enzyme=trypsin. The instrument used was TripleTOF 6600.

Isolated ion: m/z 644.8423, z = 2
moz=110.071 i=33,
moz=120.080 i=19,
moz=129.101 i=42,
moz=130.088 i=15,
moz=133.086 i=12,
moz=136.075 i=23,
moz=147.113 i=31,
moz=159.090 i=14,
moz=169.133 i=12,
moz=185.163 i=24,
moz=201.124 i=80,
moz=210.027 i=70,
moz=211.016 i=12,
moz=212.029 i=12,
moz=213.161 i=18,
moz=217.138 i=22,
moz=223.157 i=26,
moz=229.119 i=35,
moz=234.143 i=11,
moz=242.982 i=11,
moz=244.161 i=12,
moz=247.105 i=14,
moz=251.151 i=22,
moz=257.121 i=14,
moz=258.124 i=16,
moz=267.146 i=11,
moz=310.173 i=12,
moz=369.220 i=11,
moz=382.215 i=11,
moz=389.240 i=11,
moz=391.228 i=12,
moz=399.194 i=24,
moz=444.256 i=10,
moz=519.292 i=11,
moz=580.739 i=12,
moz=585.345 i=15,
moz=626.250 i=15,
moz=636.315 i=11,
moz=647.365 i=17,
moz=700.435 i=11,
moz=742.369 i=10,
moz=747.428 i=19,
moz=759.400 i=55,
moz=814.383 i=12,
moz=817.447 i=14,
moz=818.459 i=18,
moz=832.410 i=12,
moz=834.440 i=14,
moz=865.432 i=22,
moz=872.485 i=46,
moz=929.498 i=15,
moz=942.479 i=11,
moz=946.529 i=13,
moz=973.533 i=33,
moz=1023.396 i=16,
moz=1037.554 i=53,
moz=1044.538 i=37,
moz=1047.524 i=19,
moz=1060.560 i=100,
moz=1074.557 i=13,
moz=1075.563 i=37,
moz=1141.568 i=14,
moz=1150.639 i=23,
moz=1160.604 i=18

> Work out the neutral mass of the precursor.
1287.670 Da, obtained as 2 × (m/z − 1.00728).

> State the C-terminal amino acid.
Residue: lysine (K).

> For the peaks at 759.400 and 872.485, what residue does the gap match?
The match is leucine or isoleucine (L/I): gap 113.085, residue mass 113.084.

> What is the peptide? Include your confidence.
DISTINQQLEK
Confidence: 99%

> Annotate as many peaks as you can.
129.101 = y1-H2O | 130.088 = y1-NH3 | 147.113 = y1 | 201.124 = a2 | 229.119 = b2 | 389.240 = y3 | 742.369 = y6-NH3 | 759.400 = y6 | 872.485 = y7 | 973.533 = y8 | 1060.560 = y9